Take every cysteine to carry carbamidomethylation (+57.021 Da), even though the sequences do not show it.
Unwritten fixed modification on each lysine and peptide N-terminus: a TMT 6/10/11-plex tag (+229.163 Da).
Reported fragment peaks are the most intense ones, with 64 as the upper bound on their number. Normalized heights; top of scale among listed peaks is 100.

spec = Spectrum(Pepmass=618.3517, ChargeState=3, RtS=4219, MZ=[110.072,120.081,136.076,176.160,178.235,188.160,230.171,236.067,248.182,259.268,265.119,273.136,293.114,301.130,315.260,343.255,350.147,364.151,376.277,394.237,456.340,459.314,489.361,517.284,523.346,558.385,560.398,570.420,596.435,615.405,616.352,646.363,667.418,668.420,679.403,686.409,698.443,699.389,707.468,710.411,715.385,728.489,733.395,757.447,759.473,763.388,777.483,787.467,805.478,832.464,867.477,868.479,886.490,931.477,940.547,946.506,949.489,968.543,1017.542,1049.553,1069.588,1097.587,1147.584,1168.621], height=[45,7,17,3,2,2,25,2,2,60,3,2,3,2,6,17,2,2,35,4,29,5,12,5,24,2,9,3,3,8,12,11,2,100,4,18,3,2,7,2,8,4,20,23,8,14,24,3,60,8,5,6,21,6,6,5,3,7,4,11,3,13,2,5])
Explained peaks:
ion	m/z
y1 +K	376.277
y2 +L	489.361
y3 +A	560.398
y4 +F	707.468
b1 +I	343.255
b4 +STD	646.363
b5 +S	733.395
b6 +V	832.464
b7 +N	946.506
b8 +A	1017.542
b5-H2O	715.385
a1	315.260
F immonium	120.081
cleaved tag	230.171
Match: ISTDSVNAEFALK
Probability correct: 0.99
Alternatives: none
Modified residues: only the fixed ones
Molecular formula: C77[13C]8H139N17[15N]2O26
Calculated monoisotopic mass: 1852.0348 Da
Precursor mass error: -0.8 ppm
Matched intensity: 23%
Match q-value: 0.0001
Taxon: Bacillus subtilis
Observed mass: 1852.033 Da
Order taken from the database: S2-D4
Probably mixed in: SAEVM(+15.99)VSILGVM(+15.99)K (3+, m/z 618.69): b3 517.284, b4 616.352, y4 679.403, b5 763.388, b7 949.489

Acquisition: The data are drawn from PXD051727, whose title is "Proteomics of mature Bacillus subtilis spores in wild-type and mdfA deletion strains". Source species: Bacillus subtilis PY79. Recorded for this sample: strain: PY79; material: mature spores; extract: high pH reversed-phase peptide fraction; fraction: 5. The proteins had been digested by trypsin. Measured on Orbitrap Fusion.